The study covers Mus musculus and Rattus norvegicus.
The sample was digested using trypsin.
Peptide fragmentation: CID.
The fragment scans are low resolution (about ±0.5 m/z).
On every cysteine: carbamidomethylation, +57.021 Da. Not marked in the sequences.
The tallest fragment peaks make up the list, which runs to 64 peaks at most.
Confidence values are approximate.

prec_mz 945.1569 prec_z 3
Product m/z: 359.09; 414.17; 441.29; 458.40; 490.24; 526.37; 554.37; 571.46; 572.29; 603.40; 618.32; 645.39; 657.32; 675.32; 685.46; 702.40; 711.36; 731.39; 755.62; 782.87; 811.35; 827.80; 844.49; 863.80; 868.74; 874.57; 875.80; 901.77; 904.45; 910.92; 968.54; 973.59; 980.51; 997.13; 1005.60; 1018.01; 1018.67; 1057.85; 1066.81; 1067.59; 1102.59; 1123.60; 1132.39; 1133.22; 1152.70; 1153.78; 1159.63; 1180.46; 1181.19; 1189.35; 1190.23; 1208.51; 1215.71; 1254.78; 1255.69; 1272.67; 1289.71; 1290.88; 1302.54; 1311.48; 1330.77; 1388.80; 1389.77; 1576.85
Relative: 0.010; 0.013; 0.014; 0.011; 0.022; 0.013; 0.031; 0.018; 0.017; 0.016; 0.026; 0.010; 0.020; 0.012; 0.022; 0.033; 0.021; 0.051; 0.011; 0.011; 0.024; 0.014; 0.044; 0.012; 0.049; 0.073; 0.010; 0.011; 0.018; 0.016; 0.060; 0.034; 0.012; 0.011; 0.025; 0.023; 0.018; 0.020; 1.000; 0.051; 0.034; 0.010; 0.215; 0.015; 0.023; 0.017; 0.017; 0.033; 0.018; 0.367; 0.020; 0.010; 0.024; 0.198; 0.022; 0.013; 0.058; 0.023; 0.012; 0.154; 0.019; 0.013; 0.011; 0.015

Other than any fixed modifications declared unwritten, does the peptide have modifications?
No, none to report.

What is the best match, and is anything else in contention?
LVLMNMPVAEDMTVHFTSTLMALIR
Confidence: 0.99
Next best: none close

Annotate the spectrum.
1066.81 y19^2+ | 1189.35 y21^2+ | 1132.39 y20^2+ | 1254.78 y22^2+ | 1311.48 y23^2+ | 874.57 y23^3+ | 968.54 y17^2+ | 1289.71 y11 | 702.40 b6 | 554.37 b5-NH3 | 1005.60 y9 | 811.35 y14^2+ | 1152.70 y10 | 1290.88 y11 13C | 1018.01 y18^2+ | 685.46 b6-NH3 | 1153.78 y10 13C

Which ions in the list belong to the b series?
b6.

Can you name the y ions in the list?
y9, y10, y11, y14, y17, y18, y19, y20, y21, y22 and y23.

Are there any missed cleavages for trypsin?
No missed sites.